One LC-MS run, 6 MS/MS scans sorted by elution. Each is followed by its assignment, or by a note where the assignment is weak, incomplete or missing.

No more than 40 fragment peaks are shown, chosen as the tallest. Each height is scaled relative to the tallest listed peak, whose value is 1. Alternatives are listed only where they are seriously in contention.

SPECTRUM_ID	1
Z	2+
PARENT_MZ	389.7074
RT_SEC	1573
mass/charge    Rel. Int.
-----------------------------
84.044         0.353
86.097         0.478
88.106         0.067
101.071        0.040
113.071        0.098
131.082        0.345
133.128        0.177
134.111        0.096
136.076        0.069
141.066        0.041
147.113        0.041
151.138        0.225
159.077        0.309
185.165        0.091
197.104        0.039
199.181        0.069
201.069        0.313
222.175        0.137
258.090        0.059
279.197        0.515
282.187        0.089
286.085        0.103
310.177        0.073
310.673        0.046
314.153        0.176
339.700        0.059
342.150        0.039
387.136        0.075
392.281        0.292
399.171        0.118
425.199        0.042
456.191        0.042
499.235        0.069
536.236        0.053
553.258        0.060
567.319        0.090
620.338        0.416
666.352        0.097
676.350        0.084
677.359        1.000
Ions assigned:
ion	m/z
y1 +K[+4.0251]	151.138
y2 +A	222.175
y3 +G	279.197
y4 +I	392.281
y5 +C[+125.0477]	620.338
y5^2	310.673
y6 +G	677.359
b2 +TG	159.077
b3 +C[+125.0477]	387.136
y1-H2O	133.128
y1-NH3	134.111
b2-H2O	141.066
a2	131.082
internal GC[+125.0477]-CO	258.090
internal GC[+125.0477]	286.085
internal C[+125.0477]I-CO	314.153
internal C[+125.0477]I	342.150
internal GC[+125.0477]I	399.171
internal GC[+125.0477]IG	456.191
imm L/I	86.097
Putative IDs:
1) TGC[+125.0477]IGAK[+4.0251] (prob. 90%)
Species: Homo sapiens

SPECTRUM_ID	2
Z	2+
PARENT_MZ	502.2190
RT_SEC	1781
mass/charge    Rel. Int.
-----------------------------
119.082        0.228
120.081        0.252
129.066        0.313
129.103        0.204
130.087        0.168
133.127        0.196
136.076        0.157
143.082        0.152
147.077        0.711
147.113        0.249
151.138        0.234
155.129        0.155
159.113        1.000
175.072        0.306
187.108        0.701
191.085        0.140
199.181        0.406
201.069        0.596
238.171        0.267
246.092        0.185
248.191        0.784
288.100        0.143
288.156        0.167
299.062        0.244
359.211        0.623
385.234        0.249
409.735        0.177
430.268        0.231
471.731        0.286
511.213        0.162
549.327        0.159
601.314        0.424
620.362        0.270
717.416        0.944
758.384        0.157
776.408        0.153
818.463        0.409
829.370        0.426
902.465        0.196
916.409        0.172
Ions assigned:
ion	m/z
y1 +K[+4.0251]	151.138
y2 +S	238.171
y3 +F	385.234
y5 +SE	601.314
y6 +C[+125.0477]	829.370
y7 +S	916.409
b2 +SS	175.072
y1-H2O	133.127
a2	147.077
imm F	120.081
Putative IDs:
1) SSC[+125.0477]SEFSK[+4.0251] (prob. 85%)
2) none of these (prob. 15%)
Species: Homo sapiens

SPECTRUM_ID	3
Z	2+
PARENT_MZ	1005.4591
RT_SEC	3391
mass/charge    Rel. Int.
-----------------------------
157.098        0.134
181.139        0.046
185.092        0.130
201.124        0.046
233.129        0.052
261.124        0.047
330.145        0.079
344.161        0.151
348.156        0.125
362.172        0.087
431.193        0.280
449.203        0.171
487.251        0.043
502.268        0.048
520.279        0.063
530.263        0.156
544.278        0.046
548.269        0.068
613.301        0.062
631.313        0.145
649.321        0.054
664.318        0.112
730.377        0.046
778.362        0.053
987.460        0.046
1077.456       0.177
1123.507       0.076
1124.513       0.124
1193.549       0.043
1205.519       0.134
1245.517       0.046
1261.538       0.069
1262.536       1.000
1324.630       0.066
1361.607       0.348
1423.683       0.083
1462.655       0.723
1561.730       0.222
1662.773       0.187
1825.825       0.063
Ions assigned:
ion	m/z
y1 +R[+6.0201]	181.139
y5	664.318
y6 +N	778.362
y8 +AC[+125.0477]	1077.456
y9 +Q	1205.519
y10 +G	1262.536
y11 +V	1361.607
y12 +T	1462.655
y13 +V	1561.730
y14 +T	1662.773
y15 +Y	1825.825
b2 +SP	185.092
b3 +Y	348.156
b4 +T	449.203
b5 +V	548.269
b6 +T	649.321
y10-NH3	1245.517
b3-H2O	330.145
b4-H2O	431.193
b5-H2O	530.263
b6-H2O	631.313
b7-H2O	730.377
a2	157.098
a5	520.279
internal TV	201.124
internal PY-CO	233.129
internal PY	261.124
internal PYT-H2O	344.161
internal PYT	362.172
Putative IDs:
1) SPYTVTVGQAC[+125.0477]NPSAC[+125.0477]R[+6.0201] (prob. 90%)
Species: Homo sapiens

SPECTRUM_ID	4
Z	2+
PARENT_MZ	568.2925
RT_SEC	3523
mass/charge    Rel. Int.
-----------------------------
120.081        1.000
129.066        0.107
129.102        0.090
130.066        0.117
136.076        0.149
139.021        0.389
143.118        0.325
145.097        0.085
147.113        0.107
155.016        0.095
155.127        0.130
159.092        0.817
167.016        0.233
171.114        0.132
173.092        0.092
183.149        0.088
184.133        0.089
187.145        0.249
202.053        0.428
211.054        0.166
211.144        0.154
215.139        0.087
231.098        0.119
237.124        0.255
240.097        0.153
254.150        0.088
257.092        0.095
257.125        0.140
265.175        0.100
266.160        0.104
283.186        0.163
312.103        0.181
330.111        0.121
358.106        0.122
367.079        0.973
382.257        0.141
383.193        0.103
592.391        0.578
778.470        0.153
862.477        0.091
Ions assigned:
ion	m/z
y1 +K[+8.0142]	155.127
y2 +Q	283.186
y3 +V	382.257
y5 +PL	592.391
y6 +W	778.470
b2 +EC[+125.0477]	358.106
y2-H2O	265.175
y2-NH3	266.160
a2	330.111
imm W	159.092
Putative IDs:
1) EC[+125.0477]WPLVQK[+8.0142] (prob. 70%)
2) none of these (prob. 30%)

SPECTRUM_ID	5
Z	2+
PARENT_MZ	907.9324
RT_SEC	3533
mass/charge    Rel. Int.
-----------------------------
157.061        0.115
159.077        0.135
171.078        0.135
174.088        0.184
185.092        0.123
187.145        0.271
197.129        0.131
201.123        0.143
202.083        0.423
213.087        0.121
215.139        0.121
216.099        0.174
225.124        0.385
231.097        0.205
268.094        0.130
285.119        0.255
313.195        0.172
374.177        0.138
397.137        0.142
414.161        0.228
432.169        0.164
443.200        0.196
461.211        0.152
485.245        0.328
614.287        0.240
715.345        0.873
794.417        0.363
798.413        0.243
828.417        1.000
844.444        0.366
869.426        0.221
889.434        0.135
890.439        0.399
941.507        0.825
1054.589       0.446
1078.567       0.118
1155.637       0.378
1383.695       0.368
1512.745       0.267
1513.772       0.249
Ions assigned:
ion	m/z
y3 +SAK[+8.0142]	313.195
y5 +GD	485.245
y6 +E	614.287
y7 +T	715.345
y8 +L	828.417
y9 +I	941.507
y10 +L	1054.589
y11 +T	1155.637
y12 +C[+125.0477]	1383.695
y13 +E	1512.745
b2 +NS	202.083
b4 +TE	432.169
b3-H2O	285.119
b4-H2O	414.161
a2	174.088
internal SA	159.077
internal TL-CO	187.145
internal TL-H2O	197.129
internal TE-H2O	213.087
internal TL	215.139
internal TE	231.097
internal C[+125.0477]TL	443.200
Putative IDs:
1) NSTEC[+125.0477]TLILTEGDSAK[+8.0142] (prob. 90%)
Species: Homo sapiens

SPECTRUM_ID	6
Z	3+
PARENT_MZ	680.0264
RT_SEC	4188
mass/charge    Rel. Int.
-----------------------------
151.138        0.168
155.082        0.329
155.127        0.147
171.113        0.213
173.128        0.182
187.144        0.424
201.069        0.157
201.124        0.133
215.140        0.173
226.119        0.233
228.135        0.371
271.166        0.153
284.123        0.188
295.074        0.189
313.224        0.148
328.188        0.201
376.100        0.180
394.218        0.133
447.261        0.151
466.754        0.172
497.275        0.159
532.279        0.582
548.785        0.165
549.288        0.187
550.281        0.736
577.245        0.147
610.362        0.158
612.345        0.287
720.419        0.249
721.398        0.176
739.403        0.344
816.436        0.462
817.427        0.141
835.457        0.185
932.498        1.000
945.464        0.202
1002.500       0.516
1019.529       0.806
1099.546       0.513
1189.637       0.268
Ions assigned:
ion	m/z
y1 +K[Label:13C(6)15N(2)]	155.127
y5	612.345
y7 +GF	816.436
y9 +GE	1002.500
y10 +P	1099.546
y10^2	550.281
b5	497.275
b6 +L	610.362
b7 +E	739.403
y3-H2O	394.218
b7-H2O	721.398
b8-NH3	835.457
b10-NH3	1019.529
a3	228.135
internal GP	155.082
internal LS-CO	173.128
internal LS	201.124
internal PQ	226.119
internal PGE	284.123
Putative IDs:
1) TGPQLLELSPGEGFSIQEK[Label:13C(6)15N(2)] (prob. 99%)
Calculated mass: 2037.0510 Da
Mass error: +3.1 ppm
Species: Homo sapiens

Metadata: In terms of species, the sample is from Homo sapiens. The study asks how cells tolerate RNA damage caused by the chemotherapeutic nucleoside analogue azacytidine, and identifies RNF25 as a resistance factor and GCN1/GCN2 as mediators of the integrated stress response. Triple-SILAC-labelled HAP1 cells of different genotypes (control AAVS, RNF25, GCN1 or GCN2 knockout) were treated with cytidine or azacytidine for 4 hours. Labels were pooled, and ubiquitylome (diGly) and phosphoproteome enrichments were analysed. Enzyme used for proteolysis: trypsin. Instrument and fragmentation method: Q Exactive Plus, HCD.